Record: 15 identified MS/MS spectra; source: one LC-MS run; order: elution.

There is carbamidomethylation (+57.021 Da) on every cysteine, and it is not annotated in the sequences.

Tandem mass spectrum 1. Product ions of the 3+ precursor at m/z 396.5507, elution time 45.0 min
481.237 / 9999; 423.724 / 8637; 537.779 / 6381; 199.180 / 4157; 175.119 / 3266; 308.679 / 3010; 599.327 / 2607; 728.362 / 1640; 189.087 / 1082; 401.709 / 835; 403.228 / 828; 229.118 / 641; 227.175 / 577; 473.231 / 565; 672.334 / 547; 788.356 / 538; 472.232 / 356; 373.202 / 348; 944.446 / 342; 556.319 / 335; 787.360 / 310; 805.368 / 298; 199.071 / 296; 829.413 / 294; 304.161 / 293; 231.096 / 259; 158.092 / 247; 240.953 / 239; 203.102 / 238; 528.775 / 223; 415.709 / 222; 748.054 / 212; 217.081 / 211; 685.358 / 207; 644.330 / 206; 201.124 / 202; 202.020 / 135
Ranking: {"IIDTEGRVER": "99%"}
Stretches of unproven order: G6-R7
Explained peaks: 481.24 [y8++]; 423.72 [y7++]; 537.78 [y9++]; 199.18 [a2]; 175.12 [y1]; 308.68 [y5++]; 599.33 [y5-NH3]; 728.36 [y6-NH3]; 189.09 [internal DT-CO]; 403.23 [y3]; 229.12 [internal ID]; 227.18 [b2]; 472.23 [y8-H2O++]; 373.20 [y6++]; 944.45 [y8-NH3]; 199.07 [internal DT-H2O]; 829.41 [y7-NH3]; 304.16 [y2]; 231.10 [internal TE]; 158.09 [y1-NH3]; 203.10 [internal TE-CO]; 528.78 [y9-H2O++]; 217.08 [internal DT]; 201.12 [internal ID-CO]

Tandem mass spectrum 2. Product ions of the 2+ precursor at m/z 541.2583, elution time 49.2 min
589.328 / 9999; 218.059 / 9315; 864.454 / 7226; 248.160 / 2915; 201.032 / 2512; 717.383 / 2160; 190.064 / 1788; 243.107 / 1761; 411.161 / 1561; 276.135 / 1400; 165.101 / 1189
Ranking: {"GCFQGANVTK": "90%"}
Stretches of unproven order: G1-C2, G5-V8, T9-K10
Explained peaks: 589.33 [y6]; 218.06 [b2]; 864.45 [y8]; 248.16 [y2]; 717.38 [y7]; 190.06 [a2]; 243.11 [internal GAN]; 276.14 [internal FQ]

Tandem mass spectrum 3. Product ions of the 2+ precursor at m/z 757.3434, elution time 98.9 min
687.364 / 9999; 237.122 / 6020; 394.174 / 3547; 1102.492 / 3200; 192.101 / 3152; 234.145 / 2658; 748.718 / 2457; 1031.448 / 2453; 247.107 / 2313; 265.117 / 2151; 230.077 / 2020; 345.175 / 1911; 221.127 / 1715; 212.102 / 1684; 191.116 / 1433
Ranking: {"YTFADNDPNLESK": "90%"}
Stretches of unproven order: Y1-T2, D5-D7, P8-E11, S12-K13
Explained peaks: 687.36 [y6]; 237.12 [a2]; 394.17 [b3-H2O]; 1102.49 [y10]; 234.15 [y2]; 1031.45 [y9]; 247.11 [b2-H2O]; 265.12 [b2]; 230.08 [internal DN]; 345.18 [y3-H2O]; 212.10 [internal PN]

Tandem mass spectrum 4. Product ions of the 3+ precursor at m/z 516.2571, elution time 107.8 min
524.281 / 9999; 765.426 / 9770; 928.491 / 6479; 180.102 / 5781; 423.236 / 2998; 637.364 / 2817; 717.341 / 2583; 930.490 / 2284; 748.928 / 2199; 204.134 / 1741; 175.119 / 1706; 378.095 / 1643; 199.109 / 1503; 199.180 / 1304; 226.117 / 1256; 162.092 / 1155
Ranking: {"IM(+15.99)DDKYGALTFTR": "99%"}
Stretches of unproven order: M2-K5, G7-A8, F11-T12
Explained peaks: 524.28 [y4]; 765.43 [y7]; 928.49 [y8]; 423.24 [y3]; 637.36 [y5]; 717.34 [y12++]; 175.12 [y1]; 378.10 [internal M(+15.99)DD]

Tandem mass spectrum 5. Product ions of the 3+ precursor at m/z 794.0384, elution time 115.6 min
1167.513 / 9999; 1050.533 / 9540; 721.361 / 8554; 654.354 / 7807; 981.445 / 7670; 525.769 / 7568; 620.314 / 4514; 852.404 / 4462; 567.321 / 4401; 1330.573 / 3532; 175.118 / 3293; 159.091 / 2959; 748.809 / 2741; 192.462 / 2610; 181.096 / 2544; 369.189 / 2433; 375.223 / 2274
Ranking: {"RPDVVSPGGNAYGEEMTATCLR": "90%"}
Stretches of unproven order: R1-D3, P7-A11, G13-E14, A18-L21
Explained peaks: 1167.51 [y10]; 1050.53 [b11]; 721.36 [y6]; 654.35 [b6]; 981.45 [y8]; 525.77 [b11++]; 620.31 [y5]; 852.40 [y7]; 567.32 [b5]; 1330.57 [y11]; 175.12 [y1]; 369.19 [b3]

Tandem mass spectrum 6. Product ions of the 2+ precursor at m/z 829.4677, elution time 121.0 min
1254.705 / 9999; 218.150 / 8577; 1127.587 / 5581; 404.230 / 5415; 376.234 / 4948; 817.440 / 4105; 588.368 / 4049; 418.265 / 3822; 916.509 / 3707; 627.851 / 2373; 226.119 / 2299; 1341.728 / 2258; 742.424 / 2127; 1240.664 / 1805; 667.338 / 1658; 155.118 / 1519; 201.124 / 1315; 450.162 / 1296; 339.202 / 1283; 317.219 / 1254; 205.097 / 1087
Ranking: {"KFGAPQIVNDGITVAK": "99%"}
Stretches of unproven order: K1-A4, P5-I7, N9-D10, A15-K16
Explained peaks: 1254.71 [y12]; 218.15 [y2]; 1127.59 [b11]; 404.23 [b4]; 376.23 [a4]; 817.44 [y8]; 588.37 [y6]; 418.27 [y4]; 916.51 [y9]; 627.85 [y12++]; 226.12 [internal PQ]; 1341.73 [b13]; 742.42 [b7]; 1240.66 [b12]; 667.34 [internal PQIVND]; 201.12 [y2-NH3]; 339.20 [internal PQI]; 317.22 [y3]; 205.10 [internal FG]

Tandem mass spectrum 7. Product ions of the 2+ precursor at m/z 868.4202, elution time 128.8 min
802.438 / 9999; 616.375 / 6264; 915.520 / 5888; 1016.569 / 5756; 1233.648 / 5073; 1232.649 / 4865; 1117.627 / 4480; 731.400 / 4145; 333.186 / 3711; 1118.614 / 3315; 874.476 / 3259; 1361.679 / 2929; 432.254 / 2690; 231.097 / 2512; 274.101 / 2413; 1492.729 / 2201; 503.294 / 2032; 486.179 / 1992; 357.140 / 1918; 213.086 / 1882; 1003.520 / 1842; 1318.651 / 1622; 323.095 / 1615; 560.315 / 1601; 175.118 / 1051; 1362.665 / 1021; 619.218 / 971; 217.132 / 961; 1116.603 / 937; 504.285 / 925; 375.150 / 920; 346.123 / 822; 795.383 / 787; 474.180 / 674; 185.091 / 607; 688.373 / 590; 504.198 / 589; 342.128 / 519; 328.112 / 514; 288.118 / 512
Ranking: {"SGETEDTTIADLAVGTR": "99%"}
Stretches of unproven order: S1-E3, G15-T16
Explained peaks: 802.44 [y8]; 616.38 [y6]; 915.52 [y9]; 1016.57 [y10]; 1233.65 [y12 M+1]; 1232.65 [y12]; 1117.63 [y11]; 731.40 [y7]; 333.19 [y3]; 1361.68 [y13]; 432.25 [y4]; 231.10 [internal ET]; 274.10 [b3]; 503.29 [y5]; 486.18 [b5-H2O]; 357.14 [b4-H2O]; 213.09 [internal ET-H2O]; 175.12 [y1]; 619.22 [b6]; 375.15 [b4]; 346.12 [internal TED]; 504.20 [b5]; 328.11 [internal TED-H2O]; 288.12 [internal GET]
Likely co-fragmented peptide: FPSSSDLESVQGSIQR, charge 2, m/z 868.92; its peaks: 560.32 [y5]; 688.37 [y6]; 874.48 [y8]; 1116.60 [y10]; 1318.65 [y12]

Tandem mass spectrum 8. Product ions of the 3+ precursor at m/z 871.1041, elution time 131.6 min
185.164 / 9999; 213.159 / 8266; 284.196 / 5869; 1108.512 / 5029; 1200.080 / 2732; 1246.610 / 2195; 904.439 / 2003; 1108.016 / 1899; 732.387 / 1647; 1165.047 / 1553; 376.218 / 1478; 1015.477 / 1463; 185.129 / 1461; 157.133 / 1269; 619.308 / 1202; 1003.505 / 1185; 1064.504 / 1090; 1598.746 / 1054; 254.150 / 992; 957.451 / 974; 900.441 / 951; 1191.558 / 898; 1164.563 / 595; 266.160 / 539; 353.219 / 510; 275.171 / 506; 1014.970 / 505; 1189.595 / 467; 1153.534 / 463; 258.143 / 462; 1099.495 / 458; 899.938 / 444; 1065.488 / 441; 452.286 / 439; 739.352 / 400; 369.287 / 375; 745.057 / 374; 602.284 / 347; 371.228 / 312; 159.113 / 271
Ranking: {"VIALSVDDAESHKGWVGDINETQK": "99%"}
Stretches of unproven order: V1-I2, A9-K13, G17-D18, N20-E21, Q23-K24
Explained peaks: 185.16 [a2]; 213.16 [b2]; 284.20 [b3]; 1200.08 [y22++]; 1246.61 [y11]; 904.44 [y8]; 1108.02 [y20++]; 732.39 [y6]; 376.22 [y3]; 185.13 [internal IA]; 157.13 [internal IA-CO]; 619.31 [y5]; 1003.51 [y9]; 1064.50 [y19++]; 957.45 [y17++]; 900.44 [y16++ M+1]; 1191.56 [y22-NH3++]; 1164.56 [y21++]; 266.16 [internal HK]; 275.17 [y2]; 1014.97 [y18++]; 1189.60 [y10]; 258.14 [y2-NH3]; 1099.50 [y20-NH3++]; 899.94 [y16++]; 602.28 [y5-NH3]; 371.23 [internal ALSV]

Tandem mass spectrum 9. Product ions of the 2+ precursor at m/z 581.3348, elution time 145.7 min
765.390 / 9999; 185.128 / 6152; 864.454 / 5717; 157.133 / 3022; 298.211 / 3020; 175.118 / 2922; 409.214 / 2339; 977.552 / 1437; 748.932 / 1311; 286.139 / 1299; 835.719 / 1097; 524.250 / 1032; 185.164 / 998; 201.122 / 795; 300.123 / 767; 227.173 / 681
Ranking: {"ALLVQLDAYR": "99%"}
Stretches of unproven order: A1-L2, Q5-L6, A8-Y9
Explained peaks: 765.39 [y6]; 185.13 [b2]; 864.45 [y7]; 157.13 [a2]; 298.21 [b3]; 175.12 [y1]; 409.21 [y3]; 977.55 [y8]; 524.25 [y4]; 227.17 [internal LL]

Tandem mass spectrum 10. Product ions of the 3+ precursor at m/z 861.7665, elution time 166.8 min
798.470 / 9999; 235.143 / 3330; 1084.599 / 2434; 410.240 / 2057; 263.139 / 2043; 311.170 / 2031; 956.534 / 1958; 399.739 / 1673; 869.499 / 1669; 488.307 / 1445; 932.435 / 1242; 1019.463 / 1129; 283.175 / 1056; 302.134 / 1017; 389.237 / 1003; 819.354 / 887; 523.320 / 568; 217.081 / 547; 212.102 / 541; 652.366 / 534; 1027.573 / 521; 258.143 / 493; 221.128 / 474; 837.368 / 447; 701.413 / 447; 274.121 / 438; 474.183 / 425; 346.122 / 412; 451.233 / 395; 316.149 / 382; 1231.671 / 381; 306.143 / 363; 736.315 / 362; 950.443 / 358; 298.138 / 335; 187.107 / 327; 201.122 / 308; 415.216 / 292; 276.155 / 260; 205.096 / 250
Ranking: {"YVTDEGATLSVDTFGASAPGGVVLEK": "99%"}
Stretches of unproven order: Y1-V2, T3-A7, S10-T13, G20-V22, E25-K26
Explained peaks: 798.47 [y8]; 235.14 [a2]; 1084.60 [y12]; 410.24 [internal PGGVV]; 263.14 [b2]; 311.17 [internal PGGV]; 956.53 [y10]; 399.74 [y8++]; 869.50 [y9]; 488.31 [y4]; 932.44 [b9-H2O]; 1019.46 [b10-H2O]; 302.13 [internal SVD]; 389.24 [y3]; 819.35 [b8-H2O]; 523.32 [internal PGGVVL]; 217.08 [internal TD]; 212.10 [internal PGG]; 1027.57 [y11]; 258.14 [y2-H2O]; 837.37 [b8]; 701.41 [y7]; 346.12 [internal TDE]; 316.15 [internal VTD]; 1231.67 [y13]; 306.14 [internal TFG]; 736.32 [b7]; 950.44 [b9]; 298.14 [internal VTD-H2O]; 187.11 [internal SV]; 201.12 [internal VT]; 415.22 [internal LSVD]; 276.16 [y2]; 205.10 [internal FG]

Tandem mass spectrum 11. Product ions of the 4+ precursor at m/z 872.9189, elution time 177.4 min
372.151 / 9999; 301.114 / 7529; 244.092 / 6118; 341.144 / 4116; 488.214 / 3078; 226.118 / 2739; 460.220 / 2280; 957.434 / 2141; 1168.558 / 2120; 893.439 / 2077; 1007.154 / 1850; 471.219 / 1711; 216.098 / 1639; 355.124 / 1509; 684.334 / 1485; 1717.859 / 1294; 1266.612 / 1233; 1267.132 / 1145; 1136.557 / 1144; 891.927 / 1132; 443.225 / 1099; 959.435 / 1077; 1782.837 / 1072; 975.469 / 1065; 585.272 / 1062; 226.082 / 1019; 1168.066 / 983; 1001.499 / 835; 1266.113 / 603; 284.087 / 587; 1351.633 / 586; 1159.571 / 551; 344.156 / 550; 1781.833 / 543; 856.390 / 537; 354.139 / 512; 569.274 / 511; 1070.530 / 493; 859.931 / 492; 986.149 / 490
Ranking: {"NEGAVPQDFPVPFAHTPSFVGSHITGYDNM(+15.99)LK": "90%"}
Stretches of unproven order: N1-E2, P6-D8, P10-V11, P12-T16, P17-V20, G21-H23, G26-K32
Explained peaks: 372.15 [b4]; 301.11 [b3]; 244.09 [b2]; 341.14 [internal PQD]; 488.21 [internal PQDF]; 226.12 [internal PQ]; 957.43 [y8]; 1168.56 [y21++ M+1]; 893.44 [y24+++]; 471.22 [b5]; 216.10 [a2]; 355.12 [b4-NH3]; 684.33 [internal PQDFPV]; 1717.86 [y16-CH4SO]; 1266.61 [b24++]; 1136.56 [b11-H2O]; 443.23 [a5]; 1782.84 [y16 M+1]; 226.08 [b2-H2O]; 1168.07 [y21++]; 1266.11 [y23++]; 284.09 [b3-NH3]; 1351.63 [y12]; 1159.57 [y21-NH3++]; 344.16 [a4]; 1781.83 [y16]; 856.39 [y7]; 354.14 [b4-H2O]; 1070.53 [y9]

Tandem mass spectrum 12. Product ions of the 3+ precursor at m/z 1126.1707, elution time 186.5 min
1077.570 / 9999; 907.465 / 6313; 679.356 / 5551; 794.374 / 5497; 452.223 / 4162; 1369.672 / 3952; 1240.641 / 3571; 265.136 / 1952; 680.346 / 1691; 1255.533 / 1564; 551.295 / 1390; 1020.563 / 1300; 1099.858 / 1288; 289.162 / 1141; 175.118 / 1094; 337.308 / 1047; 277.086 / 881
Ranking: {"ITEDTERDFFM(+15.99)SATEAM(+15.99)EYGIIDQVYNR": "90%"}
Stretches of unproven order: I1-M17
Explained peaks: 1077.57 [y9]; 907.47 [y7]; 679.36 [y5]; 794.37 [y6]; 452.22 [y3]; 1369.67 [y11]; 1240.64 [y10]; 551.30 [y4]; 1020.56 [y8]; 289.16 [y2]; 175.12 [y1]; 277.09 [internal M(+15.99)E]

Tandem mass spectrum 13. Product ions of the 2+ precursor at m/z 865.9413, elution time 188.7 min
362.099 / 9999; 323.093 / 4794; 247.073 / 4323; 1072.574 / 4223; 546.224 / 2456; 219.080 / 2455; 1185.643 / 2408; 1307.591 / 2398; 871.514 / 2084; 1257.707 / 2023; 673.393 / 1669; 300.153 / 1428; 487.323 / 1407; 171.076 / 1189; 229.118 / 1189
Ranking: {"DMDLALNSPTWNLIK": "99%"}
Stretches of unproven order: D1-M2, L4-A5, N7-S8, P9-T10, N12-K15
Explained peaks: 362.10 [b3]; 247.07 [b2]; 1072.57 [y9]; 546.22 [b5]; 219.08 [a2]; 1185.64 [y10]; 871.51 [y7]; 673.39 [y5]; 300.15 [internal DLA]; 487.32 [y4]; 229.12 [internal DL]

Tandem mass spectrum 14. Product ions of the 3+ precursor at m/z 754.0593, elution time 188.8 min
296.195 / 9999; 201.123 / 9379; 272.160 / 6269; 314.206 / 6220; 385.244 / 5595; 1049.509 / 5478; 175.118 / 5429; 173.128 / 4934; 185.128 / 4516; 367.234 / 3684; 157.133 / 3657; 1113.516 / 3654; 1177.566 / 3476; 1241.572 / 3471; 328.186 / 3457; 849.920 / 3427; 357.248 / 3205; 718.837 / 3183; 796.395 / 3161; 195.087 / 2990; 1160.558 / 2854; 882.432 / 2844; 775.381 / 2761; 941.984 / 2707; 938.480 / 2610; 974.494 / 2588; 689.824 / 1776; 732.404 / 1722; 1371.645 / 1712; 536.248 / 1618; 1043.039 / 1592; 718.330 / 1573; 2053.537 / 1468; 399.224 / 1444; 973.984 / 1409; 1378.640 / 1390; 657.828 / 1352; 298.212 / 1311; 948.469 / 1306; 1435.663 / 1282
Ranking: {"LSLAIVDIGHQTTDFLM(+15.99)VDR": "99%"}
Stretches of unproven order: L1-S2, I5-I8, T12-D14, F15-L16, M17-D19
Explained peaks: 296.20 [b3-H2O]; 201.12 [b2]; 272.16 [internal SLA]; 314.21 [b3]; 385.24 [b4]; 175.12 [y1]; 173.13 [a2]; 185.13 [internal LA]; 367.23 [b4-H2O]; 157.13 [internal LA-CO]; 1113.52 [y9]; 1241.57 [y10]; 328.19 [internal IVD]; 357.25 [a4]; 796.40 [y6]; 195.09 [internal GH]; 941.98 [y17-CH4SO++]; 974.49 [y17++ M+1]; 689.82 [y11++]; 732.40 [y6-CH4SO]; 536.25 [y4]; 718.33 [y12++]; 399.22 [internal AIVD]; 973.98 [y17++]; 1378.64 [y11]; 657.83 [y11-CH4SO++]; 298.21 [internal LAI]; 948.47 [y8-CH4SO]; 1435.66 [y12]

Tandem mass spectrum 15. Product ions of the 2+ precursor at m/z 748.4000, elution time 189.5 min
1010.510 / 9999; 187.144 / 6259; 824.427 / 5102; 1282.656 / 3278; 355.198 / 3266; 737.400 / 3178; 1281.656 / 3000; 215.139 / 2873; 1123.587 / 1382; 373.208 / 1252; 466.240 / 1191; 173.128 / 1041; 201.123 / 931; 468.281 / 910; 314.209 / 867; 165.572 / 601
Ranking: {"TLGTIWSSALFSGR": "90%"}
Stretches of unproven order: T1-L2, G3-T4, S8-L10, F11-R14
Explained peaks: 1010.51 [y9]; 187.14 [a2]; 824.43 [y8]; 1282.66 [y12 M+1]; 355.20 [b4-H2O]; 737.40 [y7]; 1281.66 [y12]; 215.14 [b2]; 1123.59 [y10]; 373.21 [b4]; 466.24 [y4]; 468.28 [b5-H2O]

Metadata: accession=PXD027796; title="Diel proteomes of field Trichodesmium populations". Hand-picked colonies rinsed in filtered seawater, collected on 0.2 µm filters and flash frozen; SDS protein extraction, tube-gel trypsin digestion; 4 h C18 nanoLC gradient on a Q Exactive HF, MS1 m/z 380-1280, data-dependent acquisition. Recorded for this sample: organism: Trichodesmium; material: colonies of mixed morphology; setting: open ocean surface, subtropical Atlantic; extract: SDS protein extract, tryptic digest. Protease used: trypsin. Measured on Q Exactive HF.